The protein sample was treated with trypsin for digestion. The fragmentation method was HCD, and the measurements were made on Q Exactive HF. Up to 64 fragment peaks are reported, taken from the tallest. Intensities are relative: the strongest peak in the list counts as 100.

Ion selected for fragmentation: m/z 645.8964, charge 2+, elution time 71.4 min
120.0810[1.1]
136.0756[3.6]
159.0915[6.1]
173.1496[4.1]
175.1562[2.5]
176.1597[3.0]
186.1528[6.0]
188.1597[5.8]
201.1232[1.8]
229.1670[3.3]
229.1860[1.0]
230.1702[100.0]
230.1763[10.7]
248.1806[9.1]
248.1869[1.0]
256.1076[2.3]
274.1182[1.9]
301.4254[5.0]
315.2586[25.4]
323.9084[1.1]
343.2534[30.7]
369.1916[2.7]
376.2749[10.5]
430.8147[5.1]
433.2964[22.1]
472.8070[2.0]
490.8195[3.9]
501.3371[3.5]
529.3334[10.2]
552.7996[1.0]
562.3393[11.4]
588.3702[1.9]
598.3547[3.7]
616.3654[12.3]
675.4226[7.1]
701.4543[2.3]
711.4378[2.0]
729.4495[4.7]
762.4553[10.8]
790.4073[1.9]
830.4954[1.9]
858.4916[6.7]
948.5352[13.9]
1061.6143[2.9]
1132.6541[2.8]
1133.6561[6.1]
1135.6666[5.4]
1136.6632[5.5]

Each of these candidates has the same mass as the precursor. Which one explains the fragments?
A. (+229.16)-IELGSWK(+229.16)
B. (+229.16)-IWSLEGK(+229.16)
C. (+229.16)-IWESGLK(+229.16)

(+229.16)-IWSLEGK(+229.16), option B. Per candidate, the matched b and y ions number 3 for A, 11 for B and 5 for C.

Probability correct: 0.99
Identified fragments:
159.09 Imm-W
201.12 int. SL
230.17 intact tag
256.11 int. WS-18
274.12 int. WS
315.26 a1
343.25 b1
376.27 y1
433.30 y2
501.34 a2
529.33 b2
562.34 y3
588.37 a3
598.35 b3-18
616.37 b3
675.42 y4
701.45 a4
711.44 b4-18
729.45 b4
762.46 y5
830.50 a5
858.49 b5
948.54 y6